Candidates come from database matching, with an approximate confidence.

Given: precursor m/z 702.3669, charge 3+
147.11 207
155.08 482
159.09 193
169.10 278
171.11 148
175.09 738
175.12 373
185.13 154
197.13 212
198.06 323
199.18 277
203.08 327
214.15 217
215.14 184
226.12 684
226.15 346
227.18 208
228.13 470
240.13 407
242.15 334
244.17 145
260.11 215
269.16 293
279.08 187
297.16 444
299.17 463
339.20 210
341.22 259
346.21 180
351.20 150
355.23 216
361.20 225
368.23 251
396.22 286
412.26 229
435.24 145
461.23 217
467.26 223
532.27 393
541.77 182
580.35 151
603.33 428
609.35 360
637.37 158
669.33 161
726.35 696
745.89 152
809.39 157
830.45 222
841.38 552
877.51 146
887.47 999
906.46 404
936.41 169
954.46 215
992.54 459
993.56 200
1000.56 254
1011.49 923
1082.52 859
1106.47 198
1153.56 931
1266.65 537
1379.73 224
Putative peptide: AMGPAAVQLLAAGLDGHADQAK (prob. 0.99)
PTMs: none | Chemical formula: C90H149N27O29S | Monoisotopic mass: 2104.0735 Da | Intensity explained: 55% | Bonds covered: 15 of 21 | Precursor neutral mass: 2104.079 Da | Order taken from the database: A1-M2, P4-Q8, Q20-A21
Fragment ions: y1+ 147.11; y3+ 346.21; y4+ 461.23; y5+ 532.27; y6+ 669.33; y8+ 841.38; y9+ 954.46; y10+ 1011.49; y11+ 1082.52; y11++ 541.77; y12+ 1153.56; y13+ 1266.65; b2+ 203.08; b3+ 260.11; b8+ 726.35; b15+ 1379.73; y15-NH3++ 745.89; y17-H2O++ 830.45; a2+ 175.09; internal GPA 226.12; internal PAA 240.13; internal AAV 242.15; internal GPAA 297.16; internal AVQ 299.17; internal PAAV 339.20; internal VQL 341.22; internal QLL 355.23; internal AVQL 412.26; internal PAAVQ 467.26; internal PAAVQL 580.35
Probable second peptide in the scan: GMSKEEEDSLLGQVEIWR [z=3] - y1+ 175.12; y2+ 361.20; y4+ 603.33; y7+ 887.47; y8+ 1000.56; b10+ 1106.47

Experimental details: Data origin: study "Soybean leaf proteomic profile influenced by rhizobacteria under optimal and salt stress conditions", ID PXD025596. The sample was obtained from Glycine max. Conditions of this sample: material: leaf; setting: growth chamber, vermiculite; time: 28 days after planting. Proteolysis was carried out with trypsin. Tandem mass spectra were obtained on Q Exactive HF.